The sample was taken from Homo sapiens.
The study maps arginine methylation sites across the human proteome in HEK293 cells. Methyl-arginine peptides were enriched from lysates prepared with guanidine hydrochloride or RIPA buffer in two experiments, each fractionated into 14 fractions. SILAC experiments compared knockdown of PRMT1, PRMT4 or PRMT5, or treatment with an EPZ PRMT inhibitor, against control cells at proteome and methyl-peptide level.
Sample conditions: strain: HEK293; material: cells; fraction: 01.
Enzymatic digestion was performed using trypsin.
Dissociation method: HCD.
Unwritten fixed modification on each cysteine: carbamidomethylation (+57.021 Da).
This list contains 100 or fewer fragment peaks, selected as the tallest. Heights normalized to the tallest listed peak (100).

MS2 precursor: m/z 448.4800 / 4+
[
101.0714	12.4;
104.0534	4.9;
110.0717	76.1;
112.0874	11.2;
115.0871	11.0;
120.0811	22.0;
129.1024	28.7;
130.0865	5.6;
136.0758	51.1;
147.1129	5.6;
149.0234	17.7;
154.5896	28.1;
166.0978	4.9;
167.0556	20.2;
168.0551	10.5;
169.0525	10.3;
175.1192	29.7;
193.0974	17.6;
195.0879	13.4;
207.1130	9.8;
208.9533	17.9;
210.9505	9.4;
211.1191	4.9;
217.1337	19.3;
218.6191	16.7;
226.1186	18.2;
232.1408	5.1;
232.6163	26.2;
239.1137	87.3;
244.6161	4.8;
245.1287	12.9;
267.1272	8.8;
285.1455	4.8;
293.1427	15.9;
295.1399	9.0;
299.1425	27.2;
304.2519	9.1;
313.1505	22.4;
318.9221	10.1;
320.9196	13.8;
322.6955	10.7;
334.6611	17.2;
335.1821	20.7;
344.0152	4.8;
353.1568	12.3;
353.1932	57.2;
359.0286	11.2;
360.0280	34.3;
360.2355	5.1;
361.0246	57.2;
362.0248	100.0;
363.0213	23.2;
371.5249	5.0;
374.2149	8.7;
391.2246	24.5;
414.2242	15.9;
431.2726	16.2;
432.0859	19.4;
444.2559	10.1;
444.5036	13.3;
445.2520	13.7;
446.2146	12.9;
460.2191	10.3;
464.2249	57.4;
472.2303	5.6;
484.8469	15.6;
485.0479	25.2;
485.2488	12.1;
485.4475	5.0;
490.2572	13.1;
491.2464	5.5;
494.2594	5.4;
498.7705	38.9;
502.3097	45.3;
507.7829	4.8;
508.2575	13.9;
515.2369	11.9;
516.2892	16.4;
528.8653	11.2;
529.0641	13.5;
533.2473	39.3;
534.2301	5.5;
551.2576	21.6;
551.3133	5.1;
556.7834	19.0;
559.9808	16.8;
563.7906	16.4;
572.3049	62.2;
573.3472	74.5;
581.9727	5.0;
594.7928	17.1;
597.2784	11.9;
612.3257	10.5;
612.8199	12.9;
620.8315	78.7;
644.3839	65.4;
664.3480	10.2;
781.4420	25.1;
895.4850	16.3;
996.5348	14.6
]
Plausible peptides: {"HTPQSPFTNHAAAAGRK": "99%"}
Chemical formula: C77H119N27O23 | Share of listed intensity explained: 52% | Bonds covered: 13 of 16 | Protein's organism: Homo sapiens | Precursor neutral mass: 1789.891 Da | Order not shown by the fragments: H1-T2, P3-Q4, G15-R16
Ion assignments: 101.0714 [imm Q]; 110.0717 [imm H]; 112.0874 [imm R-17]; 120.0811 [imm F]; 129.1024 [y(1)-18]; 130.0865 [y(1)-17]; 147.1129 [y(1)]; 211.1191 [a(2)]; 217.1337 [internal PF-28]; 226.1186 [internal PQ]; 232.6163 [b(4)(2+)]; 239.1137 [b(2)]; 245.1287 [internal PF]; 267.1272 [b(5)-18(2+)]; 295.1399 [internal PQS-18]; 313.1505 [internal PQS]; 322.6955 [y(7)(2+)]; 353.1568 [internal TNH]; 360.2355 [y(3)]; 391.2246 [y(8)(2+)]; 414.2242 [y(12)(3+)]; 431.2726 [y(4)]; 446.2146 [b(4)-18]; 460.2191 [internal QSPF]; 464.2249 [b(4)]; 490.2572 [y(10)-17(2+)]; 498.7705 [y(10)(2+)]; 502.3097 [y(5)]; 533.2473 [b(5)-18]; 534.2301 [b(5)-17]; 551.2576 [b(5)]; 563.7906 [y(11)-17(2+)]; 572.3049 [y(11)(2+)]; 573.3472 [y(6)]; 597.2784 [internal PFTNH]; 620.8315 [y(12)(2+)]; 644.3839 [y(7)]; 664.3480 [y(13)(2+)]; 781.4420 [y(8)]; 895.4850 [y(9)]; 996.5348 [y(10)]